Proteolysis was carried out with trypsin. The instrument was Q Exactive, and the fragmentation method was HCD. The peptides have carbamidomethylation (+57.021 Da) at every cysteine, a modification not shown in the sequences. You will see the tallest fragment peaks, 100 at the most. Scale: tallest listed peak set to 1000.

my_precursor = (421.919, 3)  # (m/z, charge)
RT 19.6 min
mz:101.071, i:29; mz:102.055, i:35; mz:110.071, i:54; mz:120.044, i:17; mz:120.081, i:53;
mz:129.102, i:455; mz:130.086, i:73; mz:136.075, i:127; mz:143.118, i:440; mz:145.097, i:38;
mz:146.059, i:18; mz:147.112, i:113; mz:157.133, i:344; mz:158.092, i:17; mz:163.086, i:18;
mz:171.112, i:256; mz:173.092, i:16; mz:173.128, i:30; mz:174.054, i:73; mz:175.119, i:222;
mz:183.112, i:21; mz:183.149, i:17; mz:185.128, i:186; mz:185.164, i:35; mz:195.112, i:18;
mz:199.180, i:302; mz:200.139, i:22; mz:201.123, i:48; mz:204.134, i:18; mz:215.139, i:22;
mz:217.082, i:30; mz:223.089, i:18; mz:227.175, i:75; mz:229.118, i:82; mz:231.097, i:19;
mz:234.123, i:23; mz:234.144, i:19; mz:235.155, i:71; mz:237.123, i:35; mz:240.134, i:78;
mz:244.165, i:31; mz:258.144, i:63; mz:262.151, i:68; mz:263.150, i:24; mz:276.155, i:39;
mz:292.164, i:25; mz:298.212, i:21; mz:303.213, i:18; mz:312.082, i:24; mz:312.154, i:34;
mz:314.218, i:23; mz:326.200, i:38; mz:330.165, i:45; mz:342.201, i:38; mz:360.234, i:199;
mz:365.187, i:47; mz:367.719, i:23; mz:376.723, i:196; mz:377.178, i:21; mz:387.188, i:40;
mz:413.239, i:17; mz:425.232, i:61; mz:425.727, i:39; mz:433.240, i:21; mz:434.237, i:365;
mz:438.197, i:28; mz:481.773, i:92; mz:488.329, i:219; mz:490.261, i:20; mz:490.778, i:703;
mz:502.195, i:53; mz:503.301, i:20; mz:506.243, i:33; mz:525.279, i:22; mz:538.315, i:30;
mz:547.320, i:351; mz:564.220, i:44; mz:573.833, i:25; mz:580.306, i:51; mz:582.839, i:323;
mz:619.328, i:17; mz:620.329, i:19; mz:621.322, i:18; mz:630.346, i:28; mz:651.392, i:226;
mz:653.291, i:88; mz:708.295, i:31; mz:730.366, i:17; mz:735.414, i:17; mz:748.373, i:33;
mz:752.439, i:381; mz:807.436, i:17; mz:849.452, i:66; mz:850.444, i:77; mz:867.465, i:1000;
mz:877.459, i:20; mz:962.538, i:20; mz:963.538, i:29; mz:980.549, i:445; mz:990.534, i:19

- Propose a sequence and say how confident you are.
  VAIIDTYKGKR, firm

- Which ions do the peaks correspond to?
  imm. Y at 136.075 | a2 at 143.118 | int AI-28 at 157.133 | y1-17 at 158.092 | b2 at 171.112 | y1 at 175.119 | int AI at 185.128 | int II-28 at 199.180 | int ID-28 at 201.123 | int DT at 217.082 | int II at 227.175 | int ID at 229.118 | int YK at 292.164 | int AII at 298.212 | y2 at 303.213 | int IDT-18 at 312.154 | int KGK at 314.218 | y5(2+) at 326.200 | int IDT at 330.165 | int IID at 342.201 | y3 at 360.234 | y6-18(2+) at 367.719 | y6(2+) at 376.723 | int AIID at 413.239 | y7-18(2+) at 425.232 | y7-17(2+) at 425.727 | y7(2+) at 434.237 | y8-18(2+) at 481.773 | y4 at 488.329 | y8(2+) at 490.778 | y9-18(2+) at 538.315 | y9(2+) at 547.320 | y10-18(2+) at 573.833 | y10(2+) at 582.839 | y5 at 651.392 | y6-17 at 735.414 | y6 at 752.439 | y7-18 at 849.452 | y7-17 at 850.444 | y7 at 867.465 | y8-18 at 962.538 | y8 at 980.549

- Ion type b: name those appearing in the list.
  b2.

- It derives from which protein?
  Platelet glycoprotein 4 (CD36, P16671), residues 224 to 234.

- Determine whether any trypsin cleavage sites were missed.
  2: after K8 and K10.